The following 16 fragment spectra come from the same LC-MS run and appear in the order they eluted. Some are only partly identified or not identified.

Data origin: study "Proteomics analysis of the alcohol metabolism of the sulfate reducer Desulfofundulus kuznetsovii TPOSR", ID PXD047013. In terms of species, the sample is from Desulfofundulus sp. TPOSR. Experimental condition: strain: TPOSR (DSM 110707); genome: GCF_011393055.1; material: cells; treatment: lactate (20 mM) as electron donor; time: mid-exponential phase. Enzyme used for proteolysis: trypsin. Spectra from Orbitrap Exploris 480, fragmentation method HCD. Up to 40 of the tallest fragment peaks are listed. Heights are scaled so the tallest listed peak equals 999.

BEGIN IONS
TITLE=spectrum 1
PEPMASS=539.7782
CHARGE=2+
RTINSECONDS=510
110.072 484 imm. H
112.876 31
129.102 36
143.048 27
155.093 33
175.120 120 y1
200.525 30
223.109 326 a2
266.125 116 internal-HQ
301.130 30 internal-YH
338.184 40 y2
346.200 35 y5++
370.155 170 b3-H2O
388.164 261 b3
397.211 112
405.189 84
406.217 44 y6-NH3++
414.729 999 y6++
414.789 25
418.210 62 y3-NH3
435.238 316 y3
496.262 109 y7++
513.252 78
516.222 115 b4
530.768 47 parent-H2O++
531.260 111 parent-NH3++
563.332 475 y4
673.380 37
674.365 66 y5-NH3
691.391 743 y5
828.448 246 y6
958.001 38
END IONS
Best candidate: SYHQKPYR 99%

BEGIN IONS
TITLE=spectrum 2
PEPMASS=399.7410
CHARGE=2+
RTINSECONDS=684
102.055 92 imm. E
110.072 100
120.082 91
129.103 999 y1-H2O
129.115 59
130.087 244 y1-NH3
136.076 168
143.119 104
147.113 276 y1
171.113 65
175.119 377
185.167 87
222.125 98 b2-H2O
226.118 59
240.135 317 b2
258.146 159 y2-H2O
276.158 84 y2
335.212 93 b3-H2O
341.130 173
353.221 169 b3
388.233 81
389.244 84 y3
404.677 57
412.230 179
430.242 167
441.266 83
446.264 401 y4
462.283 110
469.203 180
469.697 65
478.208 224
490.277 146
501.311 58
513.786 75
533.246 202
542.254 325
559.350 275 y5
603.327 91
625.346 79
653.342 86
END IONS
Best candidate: KE[-18.0106]LGIEK 75%; else anything else 25%

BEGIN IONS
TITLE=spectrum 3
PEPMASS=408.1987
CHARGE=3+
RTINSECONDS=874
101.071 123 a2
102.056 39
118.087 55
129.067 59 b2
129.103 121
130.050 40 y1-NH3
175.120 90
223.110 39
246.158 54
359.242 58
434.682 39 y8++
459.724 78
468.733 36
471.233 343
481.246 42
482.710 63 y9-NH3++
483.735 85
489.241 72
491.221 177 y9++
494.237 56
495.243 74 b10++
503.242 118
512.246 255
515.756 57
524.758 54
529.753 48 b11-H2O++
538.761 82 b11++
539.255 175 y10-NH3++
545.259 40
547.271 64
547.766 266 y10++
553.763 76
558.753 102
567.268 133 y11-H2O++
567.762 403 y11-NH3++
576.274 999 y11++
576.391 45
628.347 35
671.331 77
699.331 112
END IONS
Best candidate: AGLLNKPAGESQ + a calcium ion in place of two protons (+37.947 Da) (site open) 90%

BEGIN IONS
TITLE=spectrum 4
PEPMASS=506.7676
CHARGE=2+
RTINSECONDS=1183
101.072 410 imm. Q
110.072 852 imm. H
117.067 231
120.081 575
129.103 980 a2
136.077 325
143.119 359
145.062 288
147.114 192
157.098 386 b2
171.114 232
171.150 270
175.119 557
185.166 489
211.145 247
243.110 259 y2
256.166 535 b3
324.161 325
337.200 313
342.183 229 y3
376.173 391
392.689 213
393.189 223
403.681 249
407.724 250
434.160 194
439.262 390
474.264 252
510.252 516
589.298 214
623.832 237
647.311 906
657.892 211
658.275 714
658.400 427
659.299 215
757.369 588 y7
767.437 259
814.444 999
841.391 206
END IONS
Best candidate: GVVVGMQVSH 50%; else anything else 50%

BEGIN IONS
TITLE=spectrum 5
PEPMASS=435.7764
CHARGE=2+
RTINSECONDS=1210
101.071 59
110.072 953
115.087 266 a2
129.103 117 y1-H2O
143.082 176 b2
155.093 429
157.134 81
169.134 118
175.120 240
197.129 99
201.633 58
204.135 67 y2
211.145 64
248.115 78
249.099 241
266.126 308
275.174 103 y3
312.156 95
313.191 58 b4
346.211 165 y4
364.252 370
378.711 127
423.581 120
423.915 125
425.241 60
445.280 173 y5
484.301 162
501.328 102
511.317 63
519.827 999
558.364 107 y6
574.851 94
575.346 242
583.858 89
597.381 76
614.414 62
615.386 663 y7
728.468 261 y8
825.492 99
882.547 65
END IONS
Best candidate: AALGLVAAGK 99%

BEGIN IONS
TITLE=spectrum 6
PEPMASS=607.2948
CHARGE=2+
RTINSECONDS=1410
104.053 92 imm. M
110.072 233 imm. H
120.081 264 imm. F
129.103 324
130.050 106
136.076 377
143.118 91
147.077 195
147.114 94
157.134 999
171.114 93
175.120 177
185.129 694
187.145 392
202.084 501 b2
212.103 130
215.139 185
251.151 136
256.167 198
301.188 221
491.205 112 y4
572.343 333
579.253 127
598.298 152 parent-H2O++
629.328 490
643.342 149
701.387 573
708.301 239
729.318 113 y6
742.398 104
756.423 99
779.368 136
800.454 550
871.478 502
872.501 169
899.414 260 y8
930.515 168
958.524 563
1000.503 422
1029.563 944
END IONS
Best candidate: SNLGLTHHMFG 50%; else anything else 50%

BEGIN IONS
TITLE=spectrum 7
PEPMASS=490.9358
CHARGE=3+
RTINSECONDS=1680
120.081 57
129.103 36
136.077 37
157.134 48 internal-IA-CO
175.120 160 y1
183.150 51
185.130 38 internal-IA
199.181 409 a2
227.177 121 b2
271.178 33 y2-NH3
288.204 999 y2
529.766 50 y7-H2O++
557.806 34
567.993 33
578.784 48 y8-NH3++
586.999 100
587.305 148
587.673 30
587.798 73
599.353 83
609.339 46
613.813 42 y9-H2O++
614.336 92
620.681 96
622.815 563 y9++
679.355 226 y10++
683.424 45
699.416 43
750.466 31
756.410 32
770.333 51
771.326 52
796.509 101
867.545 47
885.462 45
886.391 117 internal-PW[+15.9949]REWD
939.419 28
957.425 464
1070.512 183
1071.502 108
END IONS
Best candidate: IIAPW[+15.9949]REWDIR 35%; else IIAPWREW[+15.9949]DIR 35%; else anything else 30%
Positional isomers that this scan does not fully resolve.

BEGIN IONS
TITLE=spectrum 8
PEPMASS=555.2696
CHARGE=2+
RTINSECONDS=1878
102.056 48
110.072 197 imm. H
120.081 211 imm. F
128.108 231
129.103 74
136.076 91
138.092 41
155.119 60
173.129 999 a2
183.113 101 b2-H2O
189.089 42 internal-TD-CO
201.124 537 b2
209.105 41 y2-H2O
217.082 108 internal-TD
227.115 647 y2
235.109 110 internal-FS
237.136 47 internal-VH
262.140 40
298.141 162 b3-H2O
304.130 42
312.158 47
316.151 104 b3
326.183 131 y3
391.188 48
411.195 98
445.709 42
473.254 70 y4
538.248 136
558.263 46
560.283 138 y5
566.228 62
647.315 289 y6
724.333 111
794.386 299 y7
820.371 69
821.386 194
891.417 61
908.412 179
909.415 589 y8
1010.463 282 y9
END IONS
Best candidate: VTDFSSFVHA 99%

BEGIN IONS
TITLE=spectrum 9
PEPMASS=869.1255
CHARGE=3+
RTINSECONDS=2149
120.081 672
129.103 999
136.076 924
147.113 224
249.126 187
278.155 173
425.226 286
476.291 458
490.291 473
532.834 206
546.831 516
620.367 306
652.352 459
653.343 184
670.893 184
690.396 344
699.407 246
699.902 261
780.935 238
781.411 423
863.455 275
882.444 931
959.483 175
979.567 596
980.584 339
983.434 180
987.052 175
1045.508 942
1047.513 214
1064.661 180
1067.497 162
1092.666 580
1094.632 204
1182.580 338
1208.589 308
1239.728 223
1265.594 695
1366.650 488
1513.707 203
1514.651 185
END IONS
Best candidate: no confident match

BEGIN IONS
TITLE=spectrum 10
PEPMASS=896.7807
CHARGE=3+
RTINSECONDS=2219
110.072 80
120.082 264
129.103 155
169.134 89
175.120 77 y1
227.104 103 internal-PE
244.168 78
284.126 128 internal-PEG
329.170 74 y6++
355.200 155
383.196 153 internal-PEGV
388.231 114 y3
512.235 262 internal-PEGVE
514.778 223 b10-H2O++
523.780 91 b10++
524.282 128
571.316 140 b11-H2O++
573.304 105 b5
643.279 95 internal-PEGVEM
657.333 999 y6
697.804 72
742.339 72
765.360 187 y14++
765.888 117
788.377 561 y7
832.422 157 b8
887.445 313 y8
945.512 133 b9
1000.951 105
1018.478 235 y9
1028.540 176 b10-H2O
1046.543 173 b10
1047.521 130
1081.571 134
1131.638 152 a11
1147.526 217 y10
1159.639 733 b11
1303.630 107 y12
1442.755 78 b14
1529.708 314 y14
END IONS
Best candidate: RTTDVTGTITLPEGVEMVMPGDNVR 90%

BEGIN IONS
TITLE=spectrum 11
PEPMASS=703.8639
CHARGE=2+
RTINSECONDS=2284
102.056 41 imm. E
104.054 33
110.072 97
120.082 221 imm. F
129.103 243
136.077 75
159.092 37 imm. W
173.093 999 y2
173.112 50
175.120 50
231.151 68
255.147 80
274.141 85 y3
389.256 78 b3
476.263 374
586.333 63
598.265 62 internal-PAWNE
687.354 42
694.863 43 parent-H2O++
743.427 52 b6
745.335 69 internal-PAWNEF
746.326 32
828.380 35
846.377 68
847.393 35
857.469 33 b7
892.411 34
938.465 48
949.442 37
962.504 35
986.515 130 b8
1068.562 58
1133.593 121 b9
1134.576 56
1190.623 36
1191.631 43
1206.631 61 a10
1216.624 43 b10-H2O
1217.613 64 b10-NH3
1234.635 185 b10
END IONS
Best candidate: KIFPAWNEFTPG 99%

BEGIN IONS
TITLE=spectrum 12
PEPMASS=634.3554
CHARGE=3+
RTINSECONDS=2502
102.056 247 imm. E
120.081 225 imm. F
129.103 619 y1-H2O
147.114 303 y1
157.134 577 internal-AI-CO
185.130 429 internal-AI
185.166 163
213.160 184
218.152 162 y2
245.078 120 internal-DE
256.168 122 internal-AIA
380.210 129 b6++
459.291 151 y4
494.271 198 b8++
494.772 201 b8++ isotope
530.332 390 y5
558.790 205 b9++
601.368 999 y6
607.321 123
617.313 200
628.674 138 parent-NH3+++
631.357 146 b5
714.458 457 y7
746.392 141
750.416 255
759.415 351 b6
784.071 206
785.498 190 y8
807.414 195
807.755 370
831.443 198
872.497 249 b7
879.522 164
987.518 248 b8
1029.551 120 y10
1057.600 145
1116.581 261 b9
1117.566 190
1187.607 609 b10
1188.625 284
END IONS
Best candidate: VFRVEQLDEAIAALQAK 99%

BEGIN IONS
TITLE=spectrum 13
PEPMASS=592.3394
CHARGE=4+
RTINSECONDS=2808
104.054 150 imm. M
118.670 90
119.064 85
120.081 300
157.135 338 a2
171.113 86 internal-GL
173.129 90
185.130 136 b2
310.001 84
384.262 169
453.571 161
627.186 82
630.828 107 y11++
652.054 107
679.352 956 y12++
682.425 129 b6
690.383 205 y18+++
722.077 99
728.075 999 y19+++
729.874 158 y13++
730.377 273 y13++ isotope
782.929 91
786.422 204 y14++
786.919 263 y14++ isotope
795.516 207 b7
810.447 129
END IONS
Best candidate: ALIDRLLLTPGRIED[+14.0157]MAEGLR 15%; else ALIDRLLLTPGRIE[+14.0157]DMAEGLR 5%; else ALIDRLLLTPGRIEDMAE[+14.0157]GLR 5%; else ALIDRLLLTPGR[+14.0157]IEDMAEGLR 5%; else anything else 70%
Positional isomers that this scan does not fully resolve.

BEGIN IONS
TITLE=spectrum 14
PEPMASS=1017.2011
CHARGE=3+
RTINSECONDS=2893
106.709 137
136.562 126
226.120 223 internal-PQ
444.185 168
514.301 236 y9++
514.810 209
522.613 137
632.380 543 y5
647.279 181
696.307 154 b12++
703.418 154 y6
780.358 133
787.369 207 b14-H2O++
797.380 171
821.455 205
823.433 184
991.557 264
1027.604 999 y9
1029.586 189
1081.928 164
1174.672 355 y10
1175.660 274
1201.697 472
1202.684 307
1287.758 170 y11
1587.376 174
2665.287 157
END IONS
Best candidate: EAAPYMQKEEDVISVALFPQVAPQFLK isolated at M+1 30%; else EAAPYMQKEEDVLSVALFPQVAPQFLK isolated at M+1 30%; else anything else 40%
These differ only by I and L, which have the same mass.

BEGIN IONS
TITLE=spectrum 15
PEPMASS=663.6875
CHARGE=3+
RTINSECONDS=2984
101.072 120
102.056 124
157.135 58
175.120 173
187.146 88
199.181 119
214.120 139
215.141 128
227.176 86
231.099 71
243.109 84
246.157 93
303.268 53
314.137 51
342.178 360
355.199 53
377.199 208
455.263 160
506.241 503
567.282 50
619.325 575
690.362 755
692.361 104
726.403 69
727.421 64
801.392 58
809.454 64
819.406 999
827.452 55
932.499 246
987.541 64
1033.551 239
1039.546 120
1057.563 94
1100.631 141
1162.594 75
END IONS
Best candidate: no confident match

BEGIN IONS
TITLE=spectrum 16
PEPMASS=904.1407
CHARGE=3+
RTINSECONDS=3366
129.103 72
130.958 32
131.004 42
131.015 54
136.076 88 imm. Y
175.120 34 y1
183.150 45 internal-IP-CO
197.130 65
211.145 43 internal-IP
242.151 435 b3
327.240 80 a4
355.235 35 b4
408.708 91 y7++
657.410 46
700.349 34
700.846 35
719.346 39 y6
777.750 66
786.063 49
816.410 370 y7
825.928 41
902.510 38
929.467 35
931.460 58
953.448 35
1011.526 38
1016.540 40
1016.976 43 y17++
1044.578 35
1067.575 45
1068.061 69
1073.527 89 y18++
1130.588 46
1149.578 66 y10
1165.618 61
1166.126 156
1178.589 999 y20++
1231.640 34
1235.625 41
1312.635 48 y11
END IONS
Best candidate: GALIPLLQEAQEIYGYLPGEVMQR plus a sodium ion in place of a proton (+21.982 Da), site not determined 40%; else anything else 60%